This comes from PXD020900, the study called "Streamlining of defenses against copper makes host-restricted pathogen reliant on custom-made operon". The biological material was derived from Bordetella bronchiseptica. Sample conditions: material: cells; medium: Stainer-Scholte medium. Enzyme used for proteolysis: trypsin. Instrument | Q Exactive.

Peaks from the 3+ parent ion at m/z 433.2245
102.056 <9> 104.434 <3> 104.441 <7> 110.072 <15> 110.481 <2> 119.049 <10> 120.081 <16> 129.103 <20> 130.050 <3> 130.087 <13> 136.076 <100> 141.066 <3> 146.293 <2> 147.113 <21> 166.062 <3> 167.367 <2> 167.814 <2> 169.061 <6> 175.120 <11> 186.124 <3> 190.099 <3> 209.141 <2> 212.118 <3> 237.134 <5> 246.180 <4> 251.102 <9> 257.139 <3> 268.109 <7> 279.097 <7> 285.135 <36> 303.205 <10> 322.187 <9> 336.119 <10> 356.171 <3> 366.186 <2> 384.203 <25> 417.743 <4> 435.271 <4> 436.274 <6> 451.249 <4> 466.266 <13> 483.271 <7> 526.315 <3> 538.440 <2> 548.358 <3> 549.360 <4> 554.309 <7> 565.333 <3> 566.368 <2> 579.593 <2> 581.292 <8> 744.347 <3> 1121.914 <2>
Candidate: FHVVAYDYGVK (high, 99%)
Chemical formula: C63H88N14O16; Calculated monoisotopic mass: 1296.6503 Da; Mass error: +1.1 ppm; Explained intensity: 72%; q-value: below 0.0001; Measured neutral mass: 1296.652 Da; Order not fixed by the main ion series: F1-H2
Marked peaks: 147.11 is y1 | 246.18 is y2 | 303.21 is y3 | 466.27 is y4 | 581.29 is y5 | 285.14 is b2 | 384.20 is b3 | 483.27 is b4 | 554.31 is b5 | 129.10 is y1-H2O | 130.09 is y1-NH3 | 257.14 is a2 | 526.32 is a5 | 209.14 is int HV-CO | 237.13 is int HV | 251.10 is int YD-CO | 279.10 is int YD | 336.12 is int DYG | 110.07 is immonium H | 120.08 is immonium F | 136.08 is immonium Y